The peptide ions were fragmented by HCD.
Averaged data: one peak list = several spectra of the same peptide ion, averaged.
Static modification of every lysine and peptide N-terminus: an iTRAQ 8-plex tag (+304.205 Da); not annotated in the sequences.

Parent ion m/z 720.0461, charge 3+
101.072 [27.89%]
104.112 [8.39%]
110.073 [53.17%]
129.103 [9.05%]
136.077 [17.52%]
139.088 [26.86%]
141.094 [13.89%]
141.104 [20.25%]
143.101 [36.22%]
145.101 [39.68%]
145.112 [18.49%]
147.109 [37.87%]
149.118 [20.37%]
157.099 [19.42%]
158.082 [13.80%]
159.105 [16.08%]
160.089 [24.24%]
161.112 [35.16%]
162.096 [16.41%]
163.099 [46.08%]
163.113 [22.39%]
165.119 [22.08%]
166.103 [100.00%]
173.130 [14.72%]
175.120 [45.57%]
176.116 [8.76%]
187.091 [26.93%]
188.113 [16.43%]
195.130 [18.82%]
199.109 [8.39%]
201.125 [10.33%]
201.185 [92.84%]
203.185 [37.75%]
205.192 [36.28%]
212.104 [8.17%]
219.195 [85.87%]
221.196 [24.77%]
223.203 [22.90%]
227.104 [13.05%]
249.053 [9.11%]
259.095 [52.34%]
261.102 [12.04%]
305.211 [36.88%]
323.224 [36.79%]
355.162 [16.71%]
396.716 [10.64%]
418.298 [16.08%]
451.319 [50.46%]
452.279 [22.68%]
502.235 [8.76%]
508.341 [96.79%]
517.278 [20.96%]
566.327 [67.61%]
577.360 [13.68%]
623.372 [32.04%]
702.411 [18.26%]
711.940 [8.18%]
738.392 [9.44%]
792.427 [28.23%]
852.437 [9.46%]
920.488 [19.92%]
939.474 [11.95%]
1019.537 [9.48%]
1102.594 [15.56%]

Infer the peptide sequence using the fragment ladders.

Neutral precursor mass: 2157.116 Da, from m/z 720.0461 at charge 3+.

In the y series, reading runs from the C-terminus and begins at water plus a proton (19.018):
y1 451.319: +432.301 = K(+304.21)
y2 508.341: +57.022 = G
y3 623.372: +115.031 = a mass that would fit D
y4 738.392: +115.020 = D
y5 852.437: +114.045 = N
y6 939.474: +87.037 = S
Final y -> MH+: 1218.65 = a stretch of undetermined residues

We read the b series from the N-terminus, starting from a proton (1.007):
b1 452.279: +451.272 = F with the terminal +304.21
b2 566.327: +114.048 = N
b4 792.427: +226.100 = tentatively E + P, order unknown
b5 920.488: +128.061 = Q
b6 1019.537: +99.049 = V

b 1019.537 plus y 939.474 differs from the neutral mass plus two protons by 200.12 = tentatively L/I + S, or T + V, order unknown

Combined: FN[gap 226.100]QV[gap 200.12]SND[gap 115.031]GK. These steps give only the mass of each gap.

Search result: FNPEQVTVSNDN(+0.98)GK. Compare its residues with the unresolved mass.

PE accounts for the 226.100 gap (calc. 226.095).
TV accounts for the 200.12 gap (calc. 200.116).
N(+0.98) accounts for the 115.031 gap (calc. 115.027).
Whole peptide: calculated 2157.116 Da, measured 2157.116.

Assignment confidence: 99%
Fragment matches:
- y1, 451.32
- y2, 508.34
- y3, 623.37
- y4, 738.39
- y5, 852.44
- y6, 939.47
- b1, 452.28
- b2, 566.33
- b4, 792.43
- b5, 920.49
- b6, 1019.54
- b7-H2O, 1102.59
- int PEQ, 355.16
- imm Q, 101.07
- whole tag, 305.21